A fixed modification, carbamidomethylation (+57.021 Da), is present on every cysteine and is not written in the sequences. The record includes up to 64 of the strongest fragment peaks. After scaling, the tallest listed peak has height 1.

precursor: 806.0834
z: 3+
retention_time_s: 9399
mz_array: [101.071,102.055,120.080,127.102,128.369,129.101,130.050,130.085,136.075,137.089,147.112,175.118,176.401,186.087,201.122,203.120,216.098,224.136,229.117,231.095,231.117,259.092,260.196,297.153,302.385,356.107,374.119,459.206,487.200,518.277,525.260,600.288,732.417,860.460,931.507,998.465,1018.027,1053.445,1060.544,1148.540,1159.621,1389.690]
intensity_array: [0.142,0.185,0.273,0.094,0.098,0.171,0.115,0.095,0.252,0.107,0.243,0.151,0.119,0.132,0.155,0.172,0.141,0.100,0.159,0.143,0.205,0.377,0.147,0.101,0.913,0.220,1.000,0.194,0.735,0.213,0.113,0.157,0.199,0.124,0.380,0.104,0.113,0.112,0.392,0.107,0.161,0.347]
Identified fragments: {"y1": 147.112, "y2": 260.196, "y4": 518.277, "y6": 732.417, "y7": 860.460, "y8": 931.507, "y9": 1060.544, "y10": 1159.621, "y12": 1389.690, "b1": 130.050, "b2": 259.092, "b3": 374.119, "b4": 487.200, "b5": 600.288, "y1-H2O": 129.101, "y1-NH3": 130.085, "b3-H2O": 356.107, "a1": 102.055, "a2": 231.095, "a4": 459.206, "int DL-CO": 201.122, "int QS": 216.098, "int DL": 229.117, "immonium Q": 101.071}
Sequence: [+27.9949]-TEDLIQSVLTEVEAQTIEELK, probability 75% or T[+27.9949]EDLIQSVLTEVEAQTIEELK, probability 10%
Same sequence; the site is what is uncertain.
Neutral mass: 2415.228 Da

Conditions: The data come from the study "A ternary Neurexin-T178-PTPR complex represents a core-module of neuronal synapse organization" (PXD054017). Species in the dataset: Mus musculus and Rattus norvegicus. Conditions of this sample: material: brain membrane fraction; treatment: none (input membranes); method: Q Exactive HF-X, HCD top25. Protease used: trypsin. The peptide ions were fragmented by HCD.